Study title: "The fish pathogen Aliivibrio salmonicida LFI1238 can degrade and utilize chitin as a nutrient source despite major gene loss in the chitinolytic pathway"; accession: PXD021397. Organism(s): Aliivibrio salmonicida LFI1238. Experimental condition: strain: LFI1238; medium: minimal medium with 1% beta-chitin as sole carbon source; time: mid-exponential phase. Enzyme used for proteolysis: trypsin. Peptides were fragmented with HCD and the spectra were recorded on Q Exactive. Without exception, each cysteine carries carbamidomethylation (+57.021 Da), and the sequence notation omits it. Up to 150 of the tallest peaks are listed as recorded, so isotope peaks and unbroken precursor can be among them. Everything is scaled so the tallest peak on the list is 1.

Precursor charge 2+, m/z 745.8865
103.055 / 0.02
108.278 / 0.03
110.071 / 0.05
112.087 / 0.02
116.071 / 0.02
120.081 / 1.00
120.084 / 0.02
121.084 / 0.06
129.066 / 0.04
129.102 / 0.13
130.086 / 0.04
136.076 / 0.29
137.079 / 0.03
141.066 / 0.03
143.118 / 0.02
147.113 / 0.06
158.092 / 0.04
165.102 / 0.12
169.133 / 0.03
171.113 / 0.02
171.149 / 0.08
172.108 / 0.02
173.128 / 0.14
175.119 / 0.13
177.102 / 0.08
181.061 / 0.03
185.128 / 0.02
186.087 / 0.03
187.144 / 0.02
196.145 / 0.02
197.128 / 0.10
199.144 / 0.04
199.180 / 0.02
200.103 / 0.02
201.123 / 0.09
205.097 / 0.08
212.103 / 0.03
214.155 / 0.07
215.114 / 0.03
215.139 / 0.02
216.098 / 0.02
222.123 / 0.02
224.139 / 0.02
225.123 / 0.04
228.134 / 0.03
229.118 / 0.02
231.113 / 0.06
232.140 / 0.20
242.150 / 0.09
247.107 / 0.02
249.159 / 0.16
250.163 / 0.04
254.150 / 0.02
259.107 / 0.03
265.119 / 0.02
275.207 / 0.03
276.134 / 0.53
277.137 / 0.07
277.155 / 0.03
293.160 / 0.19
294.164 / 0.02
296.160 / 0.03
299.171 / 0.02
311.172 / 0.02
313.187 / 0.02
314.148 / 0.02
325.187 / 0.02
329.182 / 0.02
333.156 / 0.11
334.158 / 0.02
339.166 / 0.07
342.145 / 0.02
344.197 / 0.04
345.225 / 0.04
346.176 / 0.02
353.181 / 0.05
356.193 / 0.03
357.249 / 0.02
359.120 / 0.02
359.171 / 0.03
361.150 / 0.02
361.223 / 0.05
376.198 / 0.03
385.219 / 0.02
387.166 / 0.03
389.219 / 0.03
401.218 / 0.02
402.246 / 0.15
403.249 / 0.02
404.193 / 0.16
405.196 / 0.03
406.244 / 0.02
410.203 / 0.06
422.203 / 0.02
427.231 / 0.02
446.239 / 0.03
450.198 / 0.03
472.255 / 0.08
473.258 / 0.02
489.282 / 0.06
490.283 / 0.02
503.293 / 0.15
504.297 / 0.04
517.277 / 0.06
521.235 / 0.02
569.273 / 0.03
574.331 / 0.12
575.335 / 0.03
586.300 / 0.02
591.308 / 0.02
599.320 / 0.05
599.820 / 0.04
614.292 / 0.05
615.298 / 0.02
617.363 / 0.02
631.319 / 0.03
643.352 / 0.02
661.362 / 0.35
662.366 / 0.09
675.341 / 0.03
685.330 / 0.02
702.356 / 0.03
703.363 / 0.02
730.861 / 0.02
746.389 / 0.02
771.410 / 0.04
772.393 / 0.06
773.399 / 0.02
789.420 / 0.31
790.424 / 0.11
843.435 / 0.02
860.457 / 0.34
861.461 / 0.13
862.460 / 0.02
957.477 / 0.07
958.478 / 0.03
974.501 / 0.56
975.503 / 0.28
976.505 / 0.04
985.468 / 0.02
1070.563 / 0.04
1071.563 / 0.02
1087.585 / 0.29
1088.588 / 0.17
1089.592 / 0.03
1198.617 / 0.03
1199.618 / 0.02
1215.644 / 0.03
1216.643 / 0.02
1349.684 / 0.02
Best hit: AGFQLNAQSATGLGR (confidence 99%)
Modifications: none | Elemental formula: C63H103N21O21 | Share of listed intensity explained: 70% | Cleavages seen: 13 of 14 | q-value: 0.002 | Protein: Outer membrane protein transport protein (VSAL_I2269, B6EJ27) | Residues: 26-40 | Species: Aliivibrio salmonicida | Precursor neutral mass: 1489.758 Da | Stretches of unproven order: A1-G2
Peaks accounted for: 175.119 is y1 +R; 232.140 is y2 +G; 345.225 is y3 +L; 402.246 is y4 +G; 503.293 is y5 +T; 574.331 is y6 +A; 661.362 is y7 +S; 789.420 is y8 +Q; 860.457 is y9 +A; 974.501 is y10 +N; 1087.585 is y11 +L; 1215.644 is y12 +Q; 129.066 is b2 +AG; 276.134 is b3 +F; 404.193 is b4 +Q; 517.277 is b5 +L; 631.319 is b6 +N; 702.356 is b7 +A; 158.092 is y1-NH3; 215.114 is y2-NH3; 385.219 is y4-NH3; 643.352 is y7-H2O; 771.410 is y8-H2O; 772.393 is y8-NH3; 843.435 is y9-NH3; 957.477 is y10-NH3; 1070.563 is y11-NH3; 1198.617 is y12-NH3; 599.320 is y12-H2O^2+; 387.166 is b4-NH3; 614.292 is b6-NH3; 685.330 is b7-NH3; 376.198 is a4; 489.282 is a5; 143.118 is int GL-CO; 171.113 is int GL; 172.108 is int AQ-CO; 177.102 is int GF-CO; 186.087 is int NA; 200.103 is int AQ; 205.097 is int GF; 214.155 is int QL-CO; 216.098 is int QS; 228.134 is int LN; 242.150 is int QL; 299.171 is int LNA; 314.148 is int NAQ; 329.182 is int TGLG; 333.156 is int GFQ; 356.193 is int QLN; 389.219 is int FQL; 427.231 is int QLNA; 446.239 is int GFQL; 112.087 is imm(R-NH3); 120.081 is imm(F); 121.084 is imm(F) M+1; 277.137 is b3 M+1; 334.158 is int GFQ M+1; 403.249 is y4 M+1; 405.196 is b4 M+1; 490.283 is a5 M+1; 504.297 is y5 M+1; 575.335 is y6 M+1; 599.820 is y12-H2O^2+ M+1; 615.298 is b6-NH3 M+1; 662.366 is y7 M+1; 703.363 is b7 M+1; 773.399 is y8-NH3 M+1; 790.424 is y8 M+1; 861.461 is y9 M+1; 862.460 is y9 M+2; 958.478 is y10-NH3 M+1; 975.503 is y10 M+1; 976.505 is y10 M+2; 1071.563 is y11-NH3 M+1; 1088.588 is y11 M+1; 1089.592 is y11 M+2; 1199.618 is y12-NH3 M+1; 1216.643 is y12 M+1